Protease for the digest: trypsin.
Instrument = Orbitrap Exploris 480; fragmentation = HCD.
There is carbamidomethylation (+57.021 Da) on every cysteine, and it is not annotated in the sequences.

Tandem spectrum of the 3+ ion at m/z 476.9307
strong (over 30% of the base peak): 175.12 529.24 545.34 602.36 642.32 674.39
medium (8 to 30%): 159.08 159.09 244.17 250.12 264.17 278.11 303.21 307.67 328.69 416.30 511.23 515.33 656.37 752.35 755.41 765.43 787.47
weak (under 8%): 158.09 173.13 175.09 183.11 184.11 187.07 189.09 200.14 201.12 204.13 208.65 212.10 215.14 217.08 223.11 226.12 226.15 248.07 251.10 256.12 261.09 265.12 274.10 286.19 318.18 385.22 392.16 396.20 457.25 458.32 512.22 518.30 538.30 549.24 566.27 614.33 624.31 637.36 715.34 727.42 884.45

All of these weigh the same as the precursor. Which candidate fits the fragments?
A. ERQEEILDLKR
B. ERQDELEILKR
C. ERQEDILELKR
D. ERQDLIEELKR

(D)
Matching b and y ions: 4 for A, 6 for B, 6 for C and 12 for D.

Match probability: 99%
Assignments: 158.09 y(1)-NH3, 175.12 y(1), 200.14 y(3)-NH3²⁺, 208.65 y(3)²⁺, 256.12 b(4)-H2O²⁺, 264.17 y(4)-H2O²⁺, 265.12 b(4)²⁺, 286.19 y(2)-NH3, 303.21 y(2), 328.69 y(5)-H2O²⁺, 396.20 b(3)-H2O, 416.30 y(3), 511.23 b(4)-H2O, 512.22 b(4)-NH3, 529.24 b(4), 545.34 y(4), 614.33 a(5), 624.31 b(5)-H2O, 642.32 b(5), 656.37 y(5)-H2O, 674.39 y(5), 727.42 a(6), 755.41 b(6), 787.47 y(6), 884.45 b(7)